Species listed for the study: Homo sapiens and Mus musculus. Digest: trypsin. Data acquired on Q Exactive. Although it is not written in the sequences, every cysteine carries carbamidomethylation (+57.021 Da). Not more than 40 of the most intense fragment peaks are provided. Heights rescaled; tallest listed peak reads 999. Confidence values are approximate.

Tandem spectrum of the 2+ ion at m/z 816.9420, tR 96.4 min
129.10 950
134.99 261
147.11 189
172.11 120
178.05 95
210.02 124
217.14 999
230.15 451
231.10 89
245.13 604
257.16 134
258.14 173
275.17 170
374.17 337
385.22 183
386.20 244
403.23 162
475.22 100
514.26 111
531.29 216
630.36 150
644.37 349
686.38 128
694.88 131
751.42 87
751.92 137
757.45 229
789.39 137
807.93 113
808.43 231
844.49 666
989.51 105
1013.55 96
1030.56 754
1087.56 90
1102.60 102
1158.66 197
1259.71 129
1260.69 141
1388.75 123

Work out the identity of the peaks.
[(129.10, "y1-H2O"), (147.11, "y1"), (217.14, "a2"), (230.15, "internal-TK"), (231.10, "internal-ET"), (245.13, "b2"), (257.16, "y2-H2O"), (258.14, "y2-NH3"), (275.17, "y2"), (374.17, "b3"), (385.22, "y3-H2O"), (386.20, "y3-NH3"), (403.23, "y3"), (475.22, "b4"), (514.26, "y4-NH3"), (531.29, "y4"), (630.36, "y10++"), (644.37, "y5"), (694.88, "y11++"), (751.42, "y12++"), (751.92, "y12++ M+1"), (757.45, "y6"), (789.39, "b6"), (807.93, "precursor-H2O++"), (808.43, "precursor-NH3++"), (844.49, "y7"), (989.51, "b8"), (1013.55, "y8-NH3"), (1030.56, "y8"), (1102.60, "b9"), (1158.66, "y9"), (1259.71, "y10"), (1388.75, "y11")]

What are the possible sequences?
#1 MLETKWSLLQQQK (99%)

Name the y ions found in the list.
y1, y2, y3, y4, y5, y6, y7, y8, y9, y10, y11 and y12.

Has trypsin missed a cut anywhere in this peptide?
Uncut after K5; total 1.